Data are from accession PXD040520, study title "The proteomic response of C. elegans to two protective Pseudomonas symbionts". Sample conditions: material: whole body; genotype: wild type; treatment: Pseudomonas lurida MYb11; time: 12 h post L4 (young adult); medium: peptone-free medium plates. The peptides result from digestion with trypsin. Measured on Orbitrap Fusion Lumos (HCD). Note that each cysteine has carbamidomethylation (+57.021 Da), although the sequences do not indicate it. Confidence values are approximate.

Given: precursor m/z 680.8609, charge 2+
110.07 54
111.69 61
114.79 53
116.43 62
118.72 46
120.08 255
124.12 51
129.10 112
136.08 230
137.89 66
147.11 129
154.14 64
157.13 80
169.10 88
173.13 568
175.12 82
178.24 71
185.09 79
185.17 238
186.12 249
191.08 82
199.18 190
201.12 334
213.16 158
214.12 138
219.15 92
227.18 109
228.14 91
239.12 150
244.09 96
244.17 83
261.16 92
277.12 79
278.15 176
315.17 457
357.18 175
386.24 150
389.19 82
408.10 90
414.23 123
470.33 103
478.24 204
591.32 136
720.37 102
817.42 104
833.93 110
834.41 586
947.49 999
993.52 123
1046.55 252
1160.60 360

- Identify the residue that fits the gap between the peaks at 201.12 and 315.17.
  That is a gap of 114.05, so it matches asparagine (N) (residue mass 114.04).

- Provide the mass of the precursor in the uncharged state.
  1359.707 Da = 2 × (m/z − 1.00728).

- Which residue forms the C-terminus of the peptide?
  K, lysine.

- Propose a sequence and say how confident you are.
  SLNVLNEIAEMK (0.99)

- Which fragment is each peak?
  947.49 y8; 834.41 y7; 173.13 a2; 315.17 b3; 1160.60 y10; 201.12 b2; 1046.55 y9; 186.12 internal NV-CO; 185.17 internal VL-CO; 478.24 y4; 278.15 y2; 357.18 internal LNE; 213.16 internal VL; 386.24 a4; 214.12 internal NV; 591.32 y5; 147.11 y1; 414.23 b4; 129.10 y1-H2O; 720.37 y6; 244.09 internal NE; 228.14 internal LN; 389.19 y3-H2O

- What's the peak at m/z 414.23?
  m/z 414.23 = b4; the first 4 residues (SLNV), charge 1+.